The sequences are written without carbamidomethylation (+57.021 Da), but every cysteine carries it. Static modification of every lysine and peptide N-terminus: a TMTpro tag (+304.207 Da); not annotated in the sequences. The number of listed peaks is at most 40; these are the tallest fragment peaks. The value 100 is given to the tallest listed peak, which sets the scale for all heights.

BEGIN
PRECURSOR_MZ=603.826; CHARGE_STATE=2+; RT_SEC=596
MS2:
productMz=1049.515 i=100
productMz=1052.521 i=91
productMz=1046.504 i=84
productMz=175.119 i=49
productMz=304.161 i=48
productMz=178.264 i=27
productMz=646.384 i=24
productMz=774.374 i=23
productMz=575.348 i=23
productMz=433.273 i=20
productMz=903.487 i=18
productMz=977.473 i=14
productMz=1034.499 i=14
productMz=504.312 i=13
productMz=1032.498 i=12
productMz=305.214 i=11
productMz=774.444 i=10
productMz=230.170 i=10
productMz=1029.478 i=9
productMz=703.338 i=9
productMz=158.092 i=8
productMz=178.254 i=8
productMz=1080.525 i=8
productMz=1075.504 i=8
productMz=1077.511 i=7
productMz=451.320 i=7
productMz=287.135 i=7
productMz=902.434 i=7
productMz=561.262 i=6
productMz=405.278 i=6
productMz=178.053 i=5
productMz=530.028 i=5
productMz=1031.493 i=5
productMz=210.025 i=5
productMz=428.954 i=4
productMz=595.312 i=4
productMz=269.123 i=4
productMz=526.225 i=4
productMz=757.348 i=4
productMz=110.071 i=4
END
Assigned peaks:
175.119	y1
304.161	y2
646.384	b4
774.374	y7
575.348	b3
433.273	b1
903.487	b6
504.312	b2
305.214	whole tag
774.444	b5
703.338	y6
158.092	y1-NH3
287.135	y2-NH3
561.262	y4
405.278	a1
595.312	parent-NH3²⁺
757.348	y7-NH3
Putative IDs:
- QAAAQEER, near certain, 99%
Calculated mass: 1205.6325 Da
Bonds covered: 7 of 7
Protein: Neurosecretory protein VGF (Vgf, Q0VGU4)
Protein positions: 319-326
Stretches of unproven order: none

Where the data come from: The sample originates from Mus musculus. Conditions of this sample: material: heart. Proteolytic enzyme: trypsin. Measured on Orbitrap Fusion Lumos (HCD).